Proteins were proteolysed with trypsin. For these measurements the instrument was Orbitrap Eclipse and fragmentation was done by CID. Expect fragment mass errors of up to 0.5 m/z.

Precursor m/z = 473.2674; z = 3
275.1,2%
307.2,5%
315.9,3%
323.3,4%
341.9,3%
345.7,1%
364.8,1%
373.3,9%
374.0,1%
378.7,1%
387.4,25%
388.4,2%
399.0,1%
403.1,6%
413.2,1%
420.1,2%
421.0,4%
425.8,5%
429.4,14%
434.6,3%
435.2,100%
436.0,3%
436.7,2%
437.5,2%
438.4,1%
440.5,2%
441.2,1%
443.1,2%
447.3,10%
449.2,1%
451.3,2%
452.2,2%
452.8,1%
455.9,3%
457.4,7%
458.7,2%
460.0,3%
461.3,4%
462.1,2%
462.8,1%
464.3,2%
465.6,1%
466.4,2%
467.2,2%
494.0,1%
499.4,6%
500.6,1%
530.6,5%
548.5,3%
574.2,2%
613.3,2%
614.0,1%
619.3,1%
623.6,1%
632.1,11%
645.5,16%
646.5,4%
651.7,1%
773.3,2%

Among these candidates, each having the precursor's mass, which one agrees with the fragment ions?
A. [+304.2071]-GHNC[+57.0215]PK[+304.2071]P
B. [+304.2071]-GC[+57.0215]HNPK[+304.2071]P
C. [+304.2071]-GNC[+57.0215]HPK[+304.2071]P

[+304.2071]-GHNC[+57.0215]PK[+304.2071]P, listed as A.

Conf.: 90%
Peak identities: 387.4: b4++ | 435.2: b6+++ | 499.4: b2 | 500.6: b2 iso1 | 548.5: y2 | 645.5: y3 | 646.5: y3 iso1 | 773.3: b4